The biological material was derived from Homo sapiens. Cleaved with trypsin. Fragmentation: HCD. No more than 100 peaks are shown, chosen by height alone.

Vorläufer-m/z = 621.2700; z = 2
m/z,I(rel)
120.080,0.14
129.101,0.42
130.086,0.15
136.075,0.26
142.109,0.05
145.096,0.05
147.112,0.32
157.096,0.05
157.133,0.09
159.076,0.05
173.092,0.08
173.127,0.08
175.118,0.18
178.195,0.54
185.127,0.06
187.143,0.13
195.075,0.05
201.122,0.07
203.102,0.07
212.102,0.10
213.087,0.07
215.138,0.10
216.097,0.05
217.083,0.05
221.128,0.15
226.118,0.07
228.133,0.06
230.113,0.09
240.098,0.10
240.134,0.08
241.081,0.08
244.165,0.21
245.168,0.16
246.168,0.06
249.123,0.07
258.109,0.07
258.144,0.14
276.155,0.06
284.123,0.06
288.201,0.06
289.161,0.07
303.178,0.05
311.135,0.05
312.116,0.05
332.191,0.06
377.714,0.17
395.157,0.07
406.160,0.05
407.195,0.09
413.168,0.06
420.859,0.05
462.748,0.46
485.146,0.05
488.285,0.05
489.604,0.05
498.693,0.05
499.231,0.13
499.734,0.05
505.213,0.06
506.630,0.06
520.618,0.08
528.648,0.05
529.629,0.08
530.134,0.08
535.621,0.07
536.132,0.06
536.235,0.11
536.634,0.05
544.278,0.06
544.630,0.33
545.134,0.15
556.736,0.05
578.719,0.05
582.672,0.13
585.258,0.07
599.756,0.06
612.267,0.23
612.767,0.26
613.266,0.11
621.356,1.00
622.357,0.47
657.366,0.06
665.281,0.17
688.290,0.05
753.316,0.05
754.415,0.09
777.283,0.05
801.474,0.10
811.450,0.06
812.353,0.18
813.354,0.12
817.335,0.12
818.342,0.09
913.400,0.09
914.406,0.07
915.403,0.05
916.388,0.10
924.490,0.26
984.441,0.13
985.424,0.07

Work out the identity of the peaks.
ion	m/z
y1	147.11
y2	276.16
y3	407.20
y4	536.24
y5	665.28
y6	812.35
y7	913.40
y8	984.44
b2	258.11
y1-H2O	129.10
y1-NH3	130.09
y2-H2O	258.14
b2-H2O	240.10
b2-NH3	241.08
b3-H2O	311.14
b3-NH3	312.12
b4-NH3	413.17
b6-H2O	688.29
b7-H2O	817.34
a2	230.11
parent-H2O²⁺	612.27
parent-NH3²⁺	612.77
FEE internal	406.16
immonium F	120.08
parent-NH3²⁺ 13C	613.27
y6 13C	813.35
b7-H2O 13C	818.34
y7 13C	914.41
y7 13C2	915.40

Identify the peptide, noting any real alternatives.
QEATFEEMEK
Estimated probability: 99%

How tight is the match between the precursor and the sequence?
Against the calculated m/z of 621.2714, the error is -2.2 ppm.